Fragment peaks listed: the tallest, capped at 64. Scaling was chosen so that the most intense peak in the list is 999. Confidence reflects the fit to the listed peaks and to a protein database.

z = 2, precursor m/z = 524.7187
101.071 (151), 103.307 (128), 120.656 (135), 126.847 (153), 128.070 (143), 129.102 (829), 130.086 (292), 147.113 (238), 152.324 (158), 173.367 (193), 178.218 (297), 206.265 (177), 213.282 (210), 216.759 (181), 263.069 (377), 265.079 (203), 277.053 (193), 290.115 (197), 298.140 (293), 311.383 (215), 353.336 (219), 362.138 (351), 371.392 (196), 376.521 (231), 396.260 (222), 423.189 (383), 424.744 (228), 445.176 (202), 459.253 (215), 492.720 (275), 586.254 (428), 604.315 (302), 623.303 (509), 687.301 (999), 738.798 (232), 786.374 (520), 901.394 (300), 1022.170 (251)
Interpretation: M(ox)DVTYM(ox)EK
P(correct): 99%
Calculated mass: 1047.4253 Da | Intensity explained: 55% | Bonds covered: 6 of 7 | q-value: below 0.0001 | Order taken from the database: M6-E7
Annotation: 129.102 (y1-H2O), 130.086 (y1-NH3), 147.113 (y1), 263.069 (b2), 298.140 (b3-CH4SO), 362.138 (b3), 423.189 (y3), 445.176 (b4-H2O), 492.720 (precursor-CH4SO 2+), 586.254 (y4), 623.303 (y5-CH4SO), 687.301 (y5), 786.374 (y6), 901.394 (y7)

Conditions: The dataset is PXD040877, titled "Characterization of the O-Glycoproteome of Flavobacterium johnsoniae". The specimen is from Flavobacterium johnsoniae UW101. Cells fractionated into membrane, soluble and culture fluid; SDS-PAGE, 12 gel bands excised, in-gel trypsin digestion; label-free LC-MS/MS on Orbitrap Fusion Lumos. Recorded for this sample: strain: UW101; extract: SDS-PAGE gel bands, trypsin digest. The proteins were cleaved with trypsin. Spectra from Orbitrap Fusion Lumos.